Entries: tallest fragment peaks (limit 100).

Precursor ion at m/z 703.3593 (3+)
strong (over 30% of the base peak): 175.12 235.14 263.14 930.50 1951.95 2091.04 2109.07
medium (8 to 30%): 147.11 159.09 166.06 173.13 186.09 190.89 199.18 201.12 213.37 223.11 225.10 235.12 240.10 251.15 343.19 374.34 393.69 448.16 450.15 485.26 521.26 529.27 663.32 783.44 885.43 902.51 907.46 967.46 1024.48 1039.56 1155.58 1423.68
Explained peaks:
175.12  y1
529.27  y4
343.19  y5 2+
521.26  y9 2+
663.32  y11 2+
1951.95  y17
783.44  b7
930.50  b8
1423.68  b13
1024.48  y9-NH3
902.51  a8
Assignment: RPSLLSEFHPGSDRPQER
Certainty: 0.90
Error: +0.1 ppm | Matched intensity: 28% | Backbone bonds with an ion: 7 of 17 | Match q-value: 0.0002 | Source protein: Nuclear receptor corepressor 1 (NCOR1, O75376) | Residues: 68-85 | Organism: Homo sapiens | Measured neutral mass: 2107.056 Da

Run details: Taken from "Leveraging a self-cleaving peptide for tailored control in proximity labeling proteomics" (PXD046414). The biological material was derived from Homo sapiens. Experimental condition: material: cells; extract: streptavidin pull-down of biotinylated proteins. Enzymatic digestion was performed using trypsin. The measurements were made on Q Exactive HF. Fragment m/z values are singly charged equivalents where a charge could be assigned, and as recorded otherwise.